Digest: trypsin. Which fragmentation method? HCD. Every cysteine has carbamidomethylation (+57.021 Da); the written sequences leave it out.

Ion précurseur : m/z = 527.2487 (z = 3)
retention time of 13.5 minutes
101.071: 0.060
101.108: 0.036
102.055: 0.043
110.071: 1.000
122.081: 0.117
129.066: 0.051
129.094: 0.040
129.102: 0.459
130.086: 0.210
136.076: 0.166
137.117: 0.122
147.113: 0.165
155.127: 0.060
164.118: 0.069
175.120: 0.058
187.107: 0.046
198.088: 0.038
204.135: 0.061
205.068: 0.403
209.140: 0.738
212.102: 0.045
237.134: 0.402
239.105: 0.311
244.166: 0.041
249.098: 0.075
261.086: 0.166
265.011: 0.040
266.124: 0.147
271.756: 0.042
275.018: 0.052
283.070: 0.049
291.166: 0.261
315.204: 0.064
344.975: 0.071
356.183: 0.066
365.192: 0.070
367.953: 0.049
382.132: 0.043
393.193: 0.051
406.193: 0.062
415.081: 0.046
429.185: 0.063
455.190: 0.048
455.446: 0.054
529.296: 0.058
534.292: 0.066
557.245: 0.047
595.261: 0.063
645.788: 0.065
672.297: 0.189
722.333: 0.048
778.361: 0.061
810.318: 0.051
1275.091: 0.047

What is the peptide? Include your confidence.
HVHQYHEDKDSGK
Confidence: 99%

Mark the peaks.
101.071 imm(Q), 101.108 imm(K), 102.055 imm(E), 110.071 imm(H), 129.102 y1-H2O, 130.086 y1-NH3, 136.076 imm(Y), 147.113 y1, 187.107 y2-NH3, 204.135 y2, 209.140 a2, 237.134 b2, 266.124 internal HQ, 291.166 y3, 356.183 b3-H2O, 365.192 internal VHQ, 406.193 y4, 429.185 internal HQY, 534.292 y5, 595.261 y10-NH3 2+, 672.297 y11 2+, 778.361 y7

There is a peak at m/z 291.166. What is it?
m/z 291.166 corresponds to y3, i.e. the last 3 residues (SGK), charge 1+.

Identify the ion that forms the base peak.
Assignment for m/z 110.071: imm(H), i.e. the immonium ion of histidine.

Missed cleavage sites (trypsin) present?
Count: 1. Location: after K9.